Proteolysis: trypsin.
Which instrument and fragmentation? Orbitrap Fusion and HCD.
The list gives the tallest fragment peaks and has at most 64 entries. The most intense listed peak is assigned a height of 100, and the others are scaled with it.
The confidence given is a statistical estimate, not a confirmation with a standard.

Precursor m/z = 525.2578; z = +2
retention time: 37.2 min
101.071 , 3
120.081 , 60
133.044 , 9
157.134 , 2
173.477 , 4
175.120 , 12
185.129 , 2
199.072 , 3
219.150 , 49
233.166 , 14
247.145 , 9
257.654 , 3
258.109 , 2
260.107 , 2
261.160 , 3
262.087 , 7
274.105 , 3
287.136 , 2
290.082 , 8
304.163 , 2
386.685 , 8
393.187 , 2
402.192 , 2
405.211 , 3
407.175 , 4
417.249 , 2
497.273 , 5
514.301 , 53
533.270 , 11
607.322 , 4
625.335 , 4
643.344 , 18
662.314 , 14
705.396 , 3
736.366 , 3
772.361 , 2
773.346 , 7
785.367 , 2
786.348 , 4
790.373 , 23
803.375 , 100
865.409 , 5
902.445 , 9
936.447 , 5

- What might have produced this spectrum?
  FVC(+57.02)EPLER
Confidence in the match: high
Could also be: -

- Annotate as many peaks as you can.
  120.081 imm F
133.044 imm C(cam)
175.120 y1
219.150 a2
247.145 b2
257.654 y4²⁺
260.107 int(VC(+57.02))
262.087 int(C(+57.02)E-CO)
287.136 y2-NH3
290.082 int(C(+57.02)E)
304.163 y2
393.187 y6-H2O²⁺
402.192 y6²⁺
407.175 b3
417.249 y3
497.273 y4-NH3
514.301 y4
625.335 y5-H2O
643.344 y5
785.367 y6-H2O
786.348 y6-NH3
803.375 y6
902.445 y7

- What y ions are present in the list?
  y1, y2, y3, y4, y5, y6 and y7.

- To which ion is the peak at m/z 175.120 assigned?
  The ion y1 accounts for m/z 175.120: the last residue (R), charge 1+.